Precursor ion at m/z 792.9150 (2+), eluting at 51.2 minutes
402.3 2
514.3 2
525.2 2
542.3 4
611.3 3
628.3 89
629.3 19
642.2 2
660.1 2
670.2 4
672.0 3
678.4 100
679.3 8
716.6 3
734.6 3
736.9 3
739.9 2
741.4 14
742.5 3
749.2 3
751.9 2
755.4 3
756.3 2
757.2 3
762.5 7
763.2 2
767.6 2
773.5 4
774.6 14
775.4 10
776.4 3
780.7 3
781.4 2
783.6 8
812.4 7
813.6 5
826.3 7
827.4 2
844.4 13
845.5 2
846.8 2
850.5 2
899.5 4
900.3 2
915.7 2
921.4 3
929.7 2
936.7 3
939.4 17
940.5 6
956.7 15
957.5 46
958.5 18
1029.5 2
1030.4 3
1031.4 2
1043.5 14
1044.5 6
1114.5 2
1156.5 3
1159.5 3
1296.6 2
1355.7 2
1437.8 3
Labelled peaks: 402.3 (y3 +LNR) | 628.3 (y5 +PE) | 741.4 (y6 +I) | 812.4 (y7 +A) | 899.5 (y8 +S) | 956.7 (y9 +G) | 1043.5 (y10 +S) | 672.0 (y13 2+ +ADL) | 542.3 (b5) | 629.3 (b6 +S) | 773.5 (b8 +GS) | 844.4 (b9 +A) | 957.5 (b10 +I) | 1296.6 (b13 +PEL) | 755.4 (b8-H2O) | 826.3 (b9-H2O) | 939.4 (b10-H2O or y9-NH3) | 783.6 (precursor-H2O 2+) | 742.5 (y6 iso1) | 813.6 (y7 iso1) | 827.4 (b9-H2O iso1) | 845.5 (b9 iso1) | 900.3 (y8 iso1) | 958.5 (b10 iso1) | 1044.5 (y10 iso1)
Suggested sequence: IEADLSGSAIPELNR
Match confidence: 99%
Also possible: none found
PTMs: none
Share of listed intensity explained: 58%
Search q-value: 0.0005
Order not shown by the fragments: I1-E2, A3-L5, P11-E12, N14-R15

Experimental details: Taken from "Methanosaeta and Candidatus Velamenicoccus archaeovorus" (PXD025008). Sample conditions: run type: fraction series; organism: Methanosaeta and Candidatus Velamenicoccus archaeovorus (enrichment culture); material: cells; medium: methanogenic medium with limonene as carbon source; fraction: gel slice 02. The protease here was trypsin. Instrument and fragmentation method: LTQ Orbitrap Velos, CID. Low-resolution MS/MS; allow 0.5 m/z on fragment masses.